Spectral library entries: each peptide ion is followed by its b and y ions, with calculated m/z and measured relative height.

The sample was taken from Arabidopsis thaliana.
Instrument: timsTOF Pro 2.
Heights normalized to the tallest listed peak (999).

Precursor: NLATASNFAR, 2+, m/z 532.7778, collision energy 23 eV
299.171   771 "b3"
507.267   555 "y4"
594.299   469 "y5"
665.337   999 "y6"
766.384   913 "y7"
819.400   240 "b8"
837.421   530 "y8"
950.505   382 "y9"

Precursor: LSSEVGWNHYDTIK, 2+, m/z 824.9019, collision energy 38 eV
361.245   325 "y3"
476.271   999 "y4"
516.266   85 "b5"
776.394   619 "y6"
890.437   589 "y7"
1010.469   302 "b9"
1076.516   480 "y8"
1133.537   356 "y9"
1232.606   619 "y10"
1288.559   465 "b11"
1389.607   434 "b12"

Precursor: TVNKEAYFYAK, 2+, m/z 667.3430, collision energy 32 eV
381.213   495 "y3"
528.282   235 "y4"
643.341   999 "b6"
691.345   339 "y5"
806.404   947 "b7"
891.425   539 "y7"
1019.520   339 "y8"
1133.563   730 "y9"
1187.573   582 "b10"